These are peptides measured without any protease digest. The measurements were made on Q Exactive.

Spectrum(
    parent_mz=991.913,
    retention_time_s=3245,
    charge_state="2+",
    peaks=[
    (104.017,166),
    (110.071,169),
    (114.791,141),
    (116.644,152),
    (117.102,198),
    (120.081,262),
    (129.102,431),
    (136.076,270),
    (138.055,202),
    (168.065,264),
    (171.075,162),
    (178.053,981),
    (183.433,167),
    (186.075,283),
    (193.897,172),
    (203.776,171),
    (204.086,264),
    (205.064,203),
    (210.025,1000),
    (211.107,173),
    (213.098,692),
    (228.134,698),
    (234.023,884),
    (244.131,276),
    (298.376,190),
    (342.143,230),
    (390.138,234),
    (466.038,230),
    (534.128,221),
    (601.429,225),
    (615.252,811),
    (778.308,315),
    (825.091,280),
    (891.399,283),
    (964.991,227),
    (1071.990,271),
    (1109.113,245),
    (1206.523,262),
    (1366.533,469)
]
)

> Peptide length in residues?
Its length is 16 residues.

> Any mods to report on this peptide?
Yes - oxidation on M3, carbamidomethylation on C7 and carbamidomethylation on C12.

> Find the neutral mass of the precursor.
1981.811 Da, obtained as 2 × (m/z − 1.00728).

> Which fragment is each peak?
y2 +HG: 213.098
y3 +E: 342.143
y5 +C(cam)L: 615.252
y6 +Y: 778.308
y7 +L: 891.399
y9 +WE: 1206.523
y10 +C(cam): 1366.533
b2 +VQ: 228.134
b2-NH3: 211.107
H immonium: 110.071
Y immonium: 136.076

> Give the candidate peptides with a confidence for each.
- VQM(ox)GNAC(cam)WELYC(cam)LEHG | 0.99

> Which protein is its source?
Tubulin alpha-4A chain (TUBA4A, P68366), residues 14 to 29.